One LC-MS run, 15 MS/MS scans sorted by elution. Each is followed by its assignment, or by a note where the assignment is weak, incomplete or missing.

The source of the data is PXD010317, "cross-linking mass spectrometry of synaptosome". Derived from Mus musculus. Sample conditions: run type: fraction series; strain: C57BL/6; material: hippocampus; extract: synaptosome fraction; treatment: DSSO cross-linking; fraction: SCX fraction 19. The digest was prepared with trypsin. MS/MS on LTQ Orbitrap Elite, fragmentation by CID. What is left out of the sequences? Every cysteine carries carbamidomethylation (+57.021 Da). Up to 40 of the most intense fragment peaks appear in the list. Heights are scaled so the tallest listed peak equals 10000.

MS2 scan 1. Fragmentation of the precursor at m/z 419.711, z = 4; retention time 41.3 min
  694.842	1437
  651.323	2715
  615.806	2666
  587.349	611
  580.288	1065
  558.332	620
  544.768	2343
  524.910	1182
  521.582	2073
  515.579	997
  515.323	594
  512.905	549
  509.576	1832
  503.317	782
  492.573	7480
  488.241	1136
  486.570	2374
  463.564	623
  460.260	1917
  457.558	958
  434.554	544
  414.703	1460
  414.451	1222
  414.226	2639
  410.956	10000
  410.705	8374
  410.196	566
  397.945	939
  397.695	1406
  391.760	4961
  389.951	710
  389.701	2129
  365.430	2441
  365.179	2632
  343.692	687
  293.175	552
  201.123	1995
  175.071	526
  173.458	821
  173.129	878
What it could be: {"LSSSAAAPHPHCEALK": "very likely"}
Interpreted peaks: 173.129 (a2) | 201.123 (b2) | 434.554 (y12^3) | 463.564 (y13^3) | 492.573 (y14^3) | 521.582 (y15^3) | 544.768 (y9^2) | 580.288 (y10^2) | 615.806 (y11^2) | 651.323 (y12^2) | 694.842 (y13^2)

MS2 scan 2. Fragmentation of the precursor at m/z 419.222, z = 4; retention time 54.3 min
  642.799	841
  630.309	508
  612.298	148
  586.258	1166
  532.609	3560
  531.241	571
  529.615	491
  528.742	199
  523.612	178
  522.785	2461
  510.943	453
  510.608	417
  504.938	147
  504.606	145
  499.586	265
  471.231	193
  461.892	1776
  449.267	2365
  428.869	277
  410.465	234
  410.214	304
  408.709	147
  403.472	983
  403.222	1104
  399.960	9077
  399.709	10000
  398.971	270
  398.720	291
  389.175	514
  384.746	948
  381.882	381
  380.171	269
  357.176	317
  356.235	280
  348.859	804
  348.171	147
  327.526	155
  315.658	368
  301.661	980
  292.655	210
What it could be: {"SGKEEVM(ox)EGPLRVAR": "near certain"}
Interpreted peaks: 315.658 (b6^2) | 348.859 (y9^3) | 356.235 (y6^2) | 380.171 (b7-H2O^2) | 381.882 (y10^3) | 384.746 (y7^2) | 389.175 (b7^2) | 403.222 (prec-CH4SO^4) | 403.472 (prec-CH4SO^4+i) | 449.267 (y8^2) | 510.608 (y13^3) | 510.943 (y13^3+i) | 522.785 (y9^2) | 529.615 (y14^3) | 531.241 (b5) | 612.298 (b6-H2O) | 630.309 (b6)

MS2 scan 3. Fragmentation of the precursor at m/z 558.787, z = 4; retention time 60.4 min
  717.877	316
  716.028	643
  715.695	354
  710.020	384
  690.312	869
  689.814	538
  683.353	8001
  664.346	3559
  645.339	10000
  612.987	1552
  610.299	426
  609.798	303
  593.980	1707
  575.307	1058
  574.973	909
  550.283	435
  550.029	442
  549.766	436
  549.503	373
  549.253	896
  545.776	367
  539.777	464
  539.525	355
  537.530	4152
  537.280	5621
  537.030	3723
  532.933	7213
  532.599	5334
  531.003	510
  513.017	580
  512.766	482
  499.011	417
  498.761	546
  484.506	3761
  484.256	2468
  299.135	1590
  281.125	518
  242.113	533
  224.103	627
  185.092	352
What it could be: {"SPGGPGGGASYSVRPSGRYPVAR": "very likely"}
Interpreted peaks: 185.092 (b2) | 224.103 (b3-H2O) | 242.113 (b3) | 281.125 (b4-H2O) | 299.135 (b4) | 512.766 (y21^4) | 513.017 (y21^4+i) | 537.030 (y22^4) | 537.280 (y22^4+i) | 537.530 (y22^4+2i) | 574.973 (y16^3) | 575.307 (y16^3+i) | 593.980 (y17^3) | 612.987 (y18^3) | 645.339 (y19^3) | 664.346 (y20^3) | 683.353 (y21^3)

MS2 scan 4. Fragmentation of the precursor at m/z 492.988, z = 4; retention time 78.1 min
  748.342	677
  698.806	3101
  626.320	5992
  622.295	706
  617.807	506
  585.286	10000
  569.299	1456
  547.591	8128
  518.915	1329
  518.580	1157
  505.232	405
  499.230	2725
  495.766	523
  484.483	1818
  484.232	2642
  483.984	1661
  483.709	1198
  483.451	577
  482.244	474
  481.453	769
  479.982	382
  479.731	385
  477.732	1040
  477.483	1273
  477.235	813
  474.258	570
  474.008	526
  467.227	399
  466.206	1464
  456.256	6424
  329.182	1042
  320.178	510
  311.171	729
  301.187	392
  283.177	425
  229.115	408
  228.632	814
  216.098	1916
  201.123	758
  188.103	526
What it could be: {"NTLSSFSSAHMGGHVPSPR": "toss-up"}
Interpreted peaks: 188.103 (a2) | 201.123 (internal-LS) | 216.098 (b2) | 228.632 (y4^2) | 301.187 (a3) | 311.171 (b3-H2O) | 329.182 (b3) | 456.256 (y4) | 505.232 (b15^3) | 518.580 (y15^3) | 518.915 (y15^3+i) | 547.591 (y16^3) | 585.286 (y17^3) | 698.806 (b14-H2O^2) | 748.342 (b15-H2O^2)

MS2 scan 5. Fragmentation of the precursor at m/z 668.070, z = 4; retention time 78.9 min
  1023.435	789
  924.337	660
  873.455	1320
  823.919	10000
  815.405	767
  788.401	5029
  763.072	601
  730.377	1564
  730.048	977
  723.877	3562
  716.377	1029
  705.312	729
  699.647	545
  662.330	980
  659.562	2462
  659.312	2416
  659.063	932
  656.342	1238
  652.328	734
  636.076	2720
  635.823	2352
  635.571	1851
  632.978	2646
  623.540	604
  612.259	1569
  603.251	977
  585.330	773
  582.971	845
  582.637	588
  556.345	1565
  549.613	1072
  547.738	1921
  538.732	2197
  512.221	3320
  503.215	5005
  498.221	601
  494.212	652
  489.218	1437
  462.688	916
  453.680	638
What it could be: {"TRCTSCGTVAENYRSPICPALAGK": "very likely"}
Interpreted peaks: 453.680 (b8-H2O^2) | 462.688 (b8^2) | 503.215 (b9-H2O^2) | 512.221 (b9^2) | 538.732 (b10-H2O^2) | 547.738 (b10^2) | 549.613 (y15^3) | 556.345 (y6) | 582.637 (y16^3) | 582.971 (y16^3+i) | 585.330 (y11^2) | 603.251 (b11-H2O^2) | 612.259 (b11^2) | 705.312 (b18^3) | 716.377 (y7) | 723.877 (y13^2) | 788.401 (y14^2) | 815.405 (y15-NH3^2) | 823.919 (y15^2) | 873.455 (y16^2) | 1023.435 (b9)

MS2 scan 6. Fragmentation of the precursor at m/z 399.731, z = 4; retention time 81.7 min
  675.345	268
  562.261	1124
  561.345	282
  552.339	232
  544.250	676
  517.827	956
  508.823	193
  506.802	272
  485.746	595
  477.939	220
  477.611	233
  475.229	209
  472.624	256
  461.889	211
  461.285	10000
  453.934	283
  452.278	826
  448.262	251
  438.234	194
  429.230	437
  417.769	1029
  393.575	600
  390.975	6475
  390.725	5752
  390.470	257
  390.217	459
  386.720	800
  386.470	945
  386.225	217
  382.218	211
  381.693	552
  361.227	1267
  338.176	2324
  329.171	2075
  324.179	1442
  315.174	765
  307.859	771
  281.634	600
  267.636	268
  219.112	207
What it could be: {"FAQQSLSLLRPAHK": "very likely"}
Interpreted peaks: 219.112 (b2) | 307.859 (y8^3) | 361.227 (y6^2) | 417.769 (y7^2) | 452.278 (y8-H2O^2) | 461.285 (y8^2) | 475.229 (b4) | 508.823 (y9-H2O^2) | 517.827 (y9^2) | 544.250 (b5-H2O) | 552.339 (y10-H2O^2) | 561.345 (y10^2) | 562.261 (b5) | 675.345 (b6)

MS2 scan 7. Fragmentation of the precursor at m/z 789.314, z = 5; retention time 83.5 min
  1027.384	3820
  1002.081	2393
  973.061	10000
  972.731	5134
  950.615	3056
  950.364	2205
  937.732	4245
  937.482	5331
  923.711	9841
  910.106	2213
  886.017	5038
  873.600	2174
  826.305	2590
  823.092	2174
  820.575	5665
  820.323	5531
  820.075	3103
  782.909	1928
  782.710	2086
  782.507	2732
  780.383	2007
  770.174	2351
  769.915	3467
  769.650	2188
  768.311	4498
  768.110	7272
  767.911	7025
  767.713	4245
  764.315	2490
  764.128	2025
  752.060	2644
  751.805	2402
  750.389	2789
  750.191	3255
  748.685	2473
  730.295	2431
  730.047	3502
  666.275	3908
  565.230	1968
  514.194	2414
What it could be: {"DSGHGDSEQGDSDHDVTNRGQSAGMDLFSNCTEECK": "toss-up"}
Interpreted peaks: 514.194 (y8^2) | 565.230 (y4) | 666.275 (y5) | 826.305 (y6) | 886.017 (b26^3) | 923.711 (b27^3) | 972.731 (b28^3) | 973.061 (b28^3+i) | 1027.384 (y8)

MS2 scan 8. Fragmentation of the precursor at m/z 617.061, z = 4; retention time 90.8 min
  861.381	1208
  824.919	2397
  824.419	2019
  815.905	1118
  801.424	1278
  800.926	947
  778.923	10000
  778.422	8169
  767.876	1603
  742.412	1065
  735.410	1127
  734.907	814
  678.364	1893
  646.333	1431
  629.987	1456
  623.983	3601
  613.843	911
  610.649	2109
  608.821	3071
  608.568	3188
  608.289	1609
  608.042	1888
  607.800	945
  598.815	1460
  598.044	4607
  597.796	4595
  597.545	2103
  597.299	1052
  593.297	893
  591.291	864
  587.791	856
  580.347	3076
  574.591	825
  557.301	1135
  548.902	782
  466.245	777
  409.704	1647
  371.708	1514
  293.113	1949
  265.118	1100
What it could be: {"RNMGM(ox)IVINEGSLDGTRETLSR": "toss-up", "RNM(ox)GMIVINEGSLDGTRETLSR": "long shot"}
Localization is not certain.
Interpreted peaks for the leading candidate: 409.704 (b7^2) | 466.245 (b8^2) | 587.791 (b10^2) | 608.821 (y11-H2O^2) | 646.333 (y12^2) | 767.876 (y14^2) | 815.905 (y15-NH3^2) | 824.419 (y15^2) | 824.919 (y15^2+i)

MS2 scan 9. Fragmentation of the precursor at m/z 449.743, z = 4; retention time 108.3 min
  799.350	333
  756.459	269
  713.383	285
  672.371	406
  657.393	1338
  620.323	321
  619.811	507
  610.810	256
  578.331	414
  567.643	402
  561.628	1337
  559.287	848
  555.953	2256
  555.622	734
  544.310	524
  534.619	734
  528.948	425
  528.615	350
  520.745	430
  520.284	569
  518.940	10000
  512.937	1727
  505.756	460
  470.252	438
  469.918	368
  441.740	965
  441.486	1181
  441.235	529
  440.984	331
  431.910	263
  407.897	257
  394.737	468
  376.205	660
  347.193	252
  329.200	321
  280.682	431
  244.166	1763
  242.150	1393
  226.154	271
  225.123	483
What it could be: {"LQFDHWNVVLDKPGK": "very likely"}
Interpreted peaks: 225.123 (b2-NH3) | 226.154 (internal-KP) | 242.150 (b2) | 329.200 (y6^2) | 469.918 (y12^3) | 470.252 (y12^3+i) | 518.940 (y13^3) | 520.745 (b8^2) | 544.310 (y5) | 561.628 (y14^3) | 578.331 (y10^2) | 657.393 (y6) | 756.459 (y7)

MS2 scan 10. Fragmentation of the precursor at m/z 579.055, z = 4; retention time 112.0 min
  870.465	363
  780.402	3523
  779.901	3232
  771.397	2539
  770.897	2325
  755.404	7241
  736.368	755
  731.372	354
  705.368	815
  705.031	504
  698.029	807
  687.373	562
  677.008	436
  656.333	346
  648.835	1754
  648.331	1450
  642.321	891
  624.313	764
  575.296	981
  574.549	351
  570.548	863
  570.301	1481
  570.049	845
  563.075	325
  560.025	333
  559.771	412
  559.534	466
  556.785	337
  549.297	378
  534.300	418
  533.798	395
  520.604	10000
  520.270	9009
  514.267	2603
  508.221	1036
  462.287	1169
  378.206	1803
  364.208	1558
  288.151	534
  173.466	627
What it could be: {"IAREEGVPTLWRGCIPTMAR": "very likely"}
Interpreted peaks: 288.151 (y5^2) | 378.206 (b7^2) | 520.270 (y13^3) | 520.604 (y13^3+i) | 533.798 (b10^2) | 534.300 (b10^2+i) | 574.549 (prec-H2O^4) | 575.296 (y5) | 624.313 (y10^2) | 656.333 (b6) | 731.372 (y12^2) | 755.404 (b7) | 770.897 (y13-H2O^2) | 771.397 (y13-H2O^2+i) | 779.901 (y13^2) | 780.402 (y13^2+i)

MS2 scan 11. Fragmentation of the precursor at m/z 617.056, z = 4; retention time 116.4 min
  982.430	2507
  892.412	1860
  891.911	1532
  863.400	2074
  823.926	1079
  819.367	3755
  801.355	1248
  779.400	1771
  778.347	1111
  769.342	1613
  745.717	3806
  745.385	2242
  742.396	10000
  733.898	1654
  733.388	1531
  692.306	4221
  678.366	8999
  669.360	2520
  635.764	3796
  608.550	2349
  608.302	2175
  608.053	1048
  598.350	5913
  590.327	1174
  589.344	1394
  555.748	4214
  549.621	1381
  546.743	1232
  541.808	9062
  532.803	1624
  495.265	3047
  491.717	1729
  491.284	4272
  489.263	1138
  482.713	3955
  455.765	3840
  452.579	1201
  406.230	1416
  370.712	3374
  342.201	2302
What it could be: {"RSMIDDTYQCLTAVAGTPRGPR": "very likely"}
Interpreted peaks: 342.201 (y6^2) | 370.712 (y7^2) | 406.230 (y8^2) | 452.579 (y13^3) | 455.765 (y9^2) | 482.713 (b8-H2O^2) | 491.284 (y10^2) | 491.717 (b8^2) | 495.265 (y14^3) | 532.803 (y11-H2O^2) | 541.808 (y11^2) | 546.743 (b9-H2O^2) | 549.621 (y15^3) | 555.748 (b9^2) | 589.344 (y12-H2O^2) | 598.350 (y12^2) | 635.764 (b10^2) | 669.360 (y13-H2O^2) | 678.366 (y13^2) | 692.306 (b11^2) | 733.388 (y14-H2O^2) | 742.396 (y14^2) | 769.342 (b13-H2O^2) | 778.347 (b13^2) | 801.355 (b7-H2O) | 819.367 (b7) | 823.926 (y15^2) | 863.400 (b15^2) | 891.911 (b16^2) | 892.412 (b16^2+i) | 982.430 (b8)

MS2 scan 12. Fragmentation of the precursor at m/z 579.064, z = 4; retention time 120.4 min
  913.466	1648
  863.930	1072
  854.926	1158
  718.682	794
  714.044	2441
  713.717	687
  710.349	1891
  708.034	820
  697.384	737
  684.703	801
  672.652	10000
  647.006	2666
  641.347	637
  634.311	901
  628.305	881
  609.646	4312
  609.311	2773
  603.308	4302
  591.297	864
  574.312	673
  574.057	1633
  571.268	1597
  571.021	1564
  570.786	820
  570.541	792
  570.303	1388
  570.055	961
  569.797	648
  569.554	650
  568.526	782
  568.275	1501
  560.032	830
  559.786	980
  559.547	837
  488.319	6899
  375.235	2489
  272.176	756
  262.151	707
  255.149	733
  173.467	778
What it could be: {"ARDIPLGATVRNEMDSVIISR": "very likely"}
Interpreted peaks: 262.151 (y2) | 375.235 (y3) | 488.319 (y4) | 609.311 (b17^3) | 609.646 (b17^3+i) | 647.006 (b18^3) | 684.703 (b19^3) | 697.384 (b13^2) | 713.717 (b20^3) | 854.926 (b16-H2O^2) | 863.930 (b16^2) | 913.466 (b17^2)

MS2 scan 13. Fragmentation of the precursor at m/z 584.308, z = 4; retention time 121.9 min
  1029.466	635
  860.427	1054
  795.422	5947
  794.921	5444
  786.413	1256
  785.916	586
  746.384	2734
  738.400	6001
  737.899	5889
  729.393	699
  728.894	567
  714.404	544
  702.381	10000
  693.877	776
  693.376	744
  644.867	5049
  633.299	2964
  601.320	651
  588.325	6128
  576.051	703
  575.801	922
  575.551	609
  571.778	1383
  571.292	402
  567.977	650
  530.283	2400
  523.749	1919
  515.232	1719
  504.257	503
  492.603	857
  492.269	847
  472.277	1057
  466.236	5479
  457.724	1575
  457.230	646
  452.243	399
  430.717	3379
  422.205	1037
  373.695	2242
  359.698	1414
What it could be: {"ARFEELNADLFRGTLEPVEK": "near certain"}
Interpreted peaks: 373.695 (b6^2) | 422.205 (b7-NH3^2) | 430.717 (b7^2) | 457.230 (b8-H2O^2) | 457.724 (b8-NH3^2) | 466.236 (b8^2) | 472.277 (y4) | 492.269 (y13^3) | 492.603 (y13^3+i) | 504.257 (b4) | 515.232 (b9-NH3^2) | 523.749 (b9^2) | 530.283 (y14^3) | 567.977 (y15^3) | 571.292 (b10-H2O^2) | 571.778 (b10-NH3^2) | 588.325 (y10^2) | 601.320 (y5) | 633.299 (b5) | 644.867 (y11^2) | 693.376 (y12-H2O^2) | 693.877 (y12-H2O^2+i) | 702.381 (y12^2) | 714.404 (y6) | 728.894 (y13-H2O^2) | 729.393 (y13-NH3^2) | 737.899 (y13^2) | 738.400 (y13^2+i) | 746.384 (b6) | 785.916 (y14-H2O^2) | 786.413 (y14-NH3^2) | 794.921 (y14^2) | 795.422 (y14^2+i) | 860.427 (b7) | 1029.466 (b9-NH3)

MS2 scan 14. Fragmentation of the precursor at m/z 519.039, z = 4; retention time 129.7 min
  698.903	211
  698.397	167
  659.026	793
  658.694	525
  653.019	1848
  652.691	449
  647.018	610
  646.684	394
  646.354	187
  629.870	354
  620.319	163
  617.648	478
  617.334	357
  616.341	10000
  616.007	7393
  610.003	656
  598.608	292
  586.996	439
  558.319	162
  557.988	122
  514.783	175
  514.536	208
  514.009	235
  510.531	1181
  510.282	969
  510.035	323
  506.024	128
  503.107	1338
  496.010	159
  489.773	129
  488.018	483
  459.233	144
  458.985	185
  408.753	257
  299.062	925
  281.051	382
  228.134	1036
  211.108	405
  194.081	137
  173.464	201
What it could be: {"VQSSYLHSLLETGELLRK": "very likely"}
Interpreted peaks: 211.108 (b2-NH3) | 228.134 (b2) | 408.753 (y7^2) | 514.536 (prec-H2O^4) | 514.783 (prec-NH3^4) | 557.988 (y14^3) | 558.319 (y14^3+i) | 586.996 (y15^3) | 616.007 (y16^3) | 616.341 (y16^3+i) | 620.319 (b11-H2O^2) | 629.870 (y11^2) | 658.694 (y17^3) | 659.026 (y17^3+i) | 698.397 (y12^2) | 698.903 (y12^2+i)

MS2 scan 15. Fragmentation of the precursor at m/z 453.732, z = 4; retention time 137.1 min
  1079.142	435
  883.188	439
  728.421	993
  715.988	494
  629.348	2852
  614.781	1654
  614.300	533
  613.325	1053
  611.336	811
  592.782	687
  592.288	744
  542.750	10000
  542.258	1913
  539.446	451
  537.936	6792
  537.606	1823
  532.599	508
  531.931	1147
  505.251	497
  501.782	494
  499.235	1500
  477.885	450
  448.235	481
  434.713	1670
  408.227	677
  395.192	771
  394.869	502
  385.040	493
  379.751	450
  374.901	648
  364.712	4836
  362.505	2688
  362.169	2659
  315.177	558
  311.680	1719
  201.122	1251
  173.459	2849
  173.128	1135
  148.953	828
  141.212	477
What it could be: {"REFPVVSVVGYTNCGK": "toss-up"}
Interpreted peaks: 315.177 (b5^2) | 364.712 (b6^2) | 408.227 (b7^2) | 499.235 (y9^2) | 542.750 (y10^2) | 592.288 (y11^2) | 611.336 (b5-H2O) | 629.348 (b5) | 728.421 (b6)